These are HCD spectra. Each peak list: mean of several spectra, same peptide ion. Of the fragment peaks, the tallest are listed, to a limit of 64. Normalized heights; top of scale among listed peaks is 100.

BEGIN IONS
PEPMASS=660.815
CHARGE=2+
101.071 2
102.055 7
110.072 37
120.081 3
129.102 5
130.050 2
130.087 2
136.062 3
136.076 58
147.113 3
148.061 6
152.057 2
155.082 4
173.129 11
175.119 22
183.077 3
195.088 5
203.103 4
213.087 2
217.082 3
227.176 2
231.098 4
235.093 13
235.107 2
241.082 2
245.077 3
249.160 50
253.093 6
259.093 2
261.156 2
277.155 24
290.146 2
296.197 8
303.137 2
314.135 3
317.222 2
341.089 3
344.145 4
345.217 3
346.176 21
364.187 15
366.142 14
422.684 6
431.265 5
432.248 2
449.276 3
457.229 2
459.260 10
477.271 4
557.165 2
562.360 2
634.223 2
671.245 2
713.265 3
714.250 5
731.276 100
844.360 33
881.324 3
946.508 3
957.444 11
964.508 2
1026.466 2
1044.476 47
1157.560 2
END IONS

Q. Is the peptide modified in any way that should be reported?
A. Yes; phosphorylation on Y7.

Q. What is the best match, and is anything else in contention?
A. YLSLLPY[Phospho]TDR
Assignment confidence: near certain, 99%
Runners-up: none

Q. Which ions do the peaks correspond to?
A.
175.119  y1 +R
290.146  y2 +D
634.223  y4 +Y[Phospho]T
731.276  y5 +P
366.142  y5++
844.360  y6 +L
422.684  y6++
957.444  y7 +L
1044.476  y8 +S
1157.560  y9 +L
277.155  b2 +YL
364.187  b3 +S
477.271  b4 +L
713.265  y5-H2O
714.250  y5-NH3
1026.466  y8-H2O
346.176  b3-H2O
459.260  b4-H2O
249.160  a2
449.276  a4
217.082  TD internal
227.176  LL internal
341.089  PY[Phospho] internal
557.165  PY[Phospho]TD internal
136.076  immonium Y

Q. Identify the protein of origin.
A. Small ribosomal subunit protein bS18 (rpsR, P0A7T7), residues 64 to 73.

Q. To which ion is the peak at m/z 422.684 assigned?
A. m/z 422.684, ion y6++, the last 6 residues (LPYTDR), charge 2+.

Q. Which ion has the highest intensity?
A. The ion at m/z 731.276 is y5, corresponding to the last 5 residues (PYTDR), charge 1+.